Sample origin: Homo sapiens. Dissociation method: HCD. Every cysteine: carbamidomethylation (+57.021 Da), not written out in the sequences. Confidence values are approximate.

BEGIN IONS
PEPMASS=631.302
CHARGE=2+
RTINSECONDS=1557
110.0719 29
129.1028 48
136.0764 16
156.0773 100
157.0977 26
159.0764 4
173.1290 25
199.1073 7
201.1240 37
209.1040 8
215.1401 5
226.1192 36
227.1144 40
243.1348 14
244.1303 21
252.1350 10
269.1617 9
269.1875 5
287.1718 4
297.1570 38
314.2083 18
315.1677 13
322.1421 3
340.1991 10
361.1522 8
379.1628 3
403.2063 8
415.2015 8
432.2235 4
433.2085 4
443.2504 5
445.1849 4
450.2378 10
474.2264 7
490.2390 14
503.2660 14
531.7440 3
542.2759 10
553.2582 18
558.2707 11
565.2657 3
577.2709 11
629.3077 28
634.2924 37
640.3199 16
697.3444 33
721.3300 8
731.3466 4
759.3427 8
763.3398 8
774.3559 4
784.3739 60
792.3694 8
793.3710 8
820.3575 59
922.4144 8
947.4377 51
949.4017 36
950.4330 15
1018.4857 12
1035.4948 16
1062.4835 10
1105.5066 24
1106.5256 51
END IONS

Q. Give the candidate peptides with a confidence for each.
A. GVSAYSGHYIAH
Match probability: 0.99

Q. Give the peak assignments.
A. [(156.08, "y1"), (784.37, "y7"), (947.44, "y8"), (1106.53, "b11"), (129.10, "a2"), (227.11, "y2"), (297.16, "b4-H2O"), (226.12, "b3-H2O"), (697.34, "y6"), (110.07, "Imm-H"), (157.10, "b2"), (1105.51, "y10"), (244.13, "b3"), (553.26, "y10++"), (640.32, "y5"), (136.08, "Imm-Y"), (1035.49, "b10"), (503.27, "y4"), (315.17, "b4"), (1018.49, "y9"), (340.20, "y3"), (209.10, "y2-H2O"), (759.34, "b8"), (922.41, "b9"), (474.23, "y8++"), (159.08, "internal SA"), (445.18, "internal YSGH"), (731.35, "a8"), (287.17, "a4"), (322.14, "internal SAY"), (565.27, "b6"), (379.16, "internal AYSG")]

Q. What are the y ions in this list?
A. y1, y2, y3, y4, y5, y6, y7, y8, y9 and y10.